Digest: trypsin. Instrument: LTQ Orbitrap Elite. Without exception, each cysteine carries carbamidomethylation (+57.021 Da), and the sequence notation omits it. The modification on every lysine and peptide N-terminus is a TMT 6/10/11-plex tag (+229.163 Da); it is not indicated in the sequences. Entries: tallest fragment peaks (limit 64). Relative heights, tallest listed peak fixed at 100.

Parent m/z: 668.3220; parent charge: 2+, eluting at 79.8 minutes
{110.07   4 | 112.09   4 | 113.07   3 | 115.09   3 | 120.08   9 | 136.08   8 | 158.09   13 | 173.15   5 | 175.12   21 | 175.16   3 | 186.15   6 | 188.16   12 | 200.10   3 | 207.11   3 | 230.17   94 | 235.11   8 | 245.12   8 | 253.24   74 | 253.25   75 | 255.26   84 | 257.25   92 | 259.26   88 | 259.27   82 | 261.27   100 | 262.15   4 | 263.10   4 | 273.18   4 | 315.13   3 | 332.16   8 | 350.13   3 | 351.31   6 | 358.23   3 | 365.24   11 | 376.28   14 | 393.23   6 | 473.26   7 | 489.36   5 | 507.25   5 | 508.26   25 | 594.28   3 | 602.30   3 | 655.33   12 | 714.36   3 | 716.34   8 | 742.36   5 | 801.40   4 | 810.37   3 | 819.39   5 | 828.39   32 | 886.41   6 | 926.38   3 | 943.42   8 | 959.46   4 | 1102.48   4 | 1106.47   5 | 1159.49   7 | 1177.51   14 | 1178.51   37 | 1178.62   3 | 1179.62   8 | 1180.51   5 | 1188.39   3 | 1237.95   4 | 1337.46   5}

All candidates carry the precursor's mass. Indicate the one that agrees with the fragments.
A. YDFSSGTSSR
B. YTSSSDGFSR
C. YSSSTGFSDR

A, YDFSSGTSSR. Ion matches (b and y): 11 for A, 4 for B and 4 for C.

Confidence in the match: 99%
Ion assignments:
112.09  R-17 immonium
120.08  F immonium
136.08  Y immonium
158.09  y1-17
175.12  y1
230.17  intact tag
245.12  y2-17
262.15  y2
332.16  y3-17
365.24  a1
393.23  b1
507.25  y5
508.26  b2
594.28  y6
655.33  b3
714.36  a4
742.36  b4
810.37  y8-18
828.39  y8
886.41  b6
926.38  y9-17
943.42  y9